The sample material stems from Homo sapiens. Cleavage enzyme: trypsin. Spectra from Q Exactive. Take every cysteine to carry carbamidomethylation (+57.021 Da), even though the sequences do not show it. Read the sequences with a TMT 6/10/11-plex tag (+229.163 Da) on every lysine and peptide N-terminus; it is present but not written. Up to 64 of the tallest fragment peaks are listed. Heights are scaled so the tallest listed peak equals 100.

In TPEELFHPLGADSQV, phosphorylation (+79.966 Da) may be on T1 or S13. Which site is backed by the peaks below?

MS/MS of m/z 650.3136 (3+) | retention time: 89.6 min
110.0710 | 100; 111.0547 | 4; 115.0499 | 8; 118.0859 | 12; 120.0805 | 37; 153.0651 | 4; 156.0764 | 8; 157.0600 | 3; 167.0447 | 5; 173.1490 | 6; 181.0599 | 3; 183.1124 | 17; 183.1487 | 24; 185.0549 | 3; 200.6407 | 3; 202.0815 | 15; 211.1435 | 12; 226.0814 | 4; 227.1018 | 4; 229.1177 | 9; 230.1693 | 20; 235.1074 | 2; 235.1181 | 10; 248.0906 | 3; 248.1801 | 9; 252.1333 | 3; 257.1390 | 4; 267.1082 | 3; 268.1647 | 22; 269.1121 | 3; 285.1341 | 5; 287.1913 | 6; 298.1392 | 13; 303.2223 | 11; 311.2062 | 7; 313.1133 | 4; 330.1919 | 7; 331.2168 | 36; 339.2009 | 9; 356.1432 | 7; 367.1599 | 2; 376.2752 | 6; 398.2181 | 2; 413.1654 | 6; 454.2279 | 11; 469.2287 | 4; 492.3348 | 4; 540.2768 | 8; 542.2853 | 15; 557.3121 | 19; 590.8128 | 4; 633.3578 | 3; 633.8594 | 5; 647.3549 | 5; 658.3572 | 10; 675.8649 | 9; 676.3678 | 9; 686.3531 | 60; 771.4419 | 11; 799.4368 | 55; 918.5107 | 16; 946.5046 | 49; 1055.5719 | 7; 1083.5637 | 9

It sits on S13: TPEELFHPLGADS[Phospho]QV. The ions b4 at 686.3531, b5 at 799.4368 and b6 at 946.5046 fit S13 and not T1.

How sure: 0.99
Assigned peaks: 110.07 is immonium H | 118.09 is y1 | 120.08 is immonium F | 183.15 is internal PL-CO | 211.14 is internal PL | 227.10 is internal PE | 229.12 is y2-NH3 | 230.17 is intact tag | 235.12 is internal HP | 257.14 is internal FH-CO | 268.16 is internal PLG | 285.13 is internal FH | 303.22 is a1 | 331.22 is b1 | 339.20 is internal PLGA | 356.14 is internal PEE | 398.22 is internal LFH | 454.23 is internal PLGAD | 469.23 is internal PEEL | 542.29 is b7(2+) | 557.31 is b3 | 590.81 is b8(2+) | 647.35 is b9(2+) | 658.36 is a4 | 675.86 is b10(2+) | 676.37 is b10(2+) M+1 | 686.35 is b4 | 771.44 is a5 | 799.44 is b5 | 918.51 is a6 | 946.50 is b6 | 1055.57 is a7 | 1083.56 is b7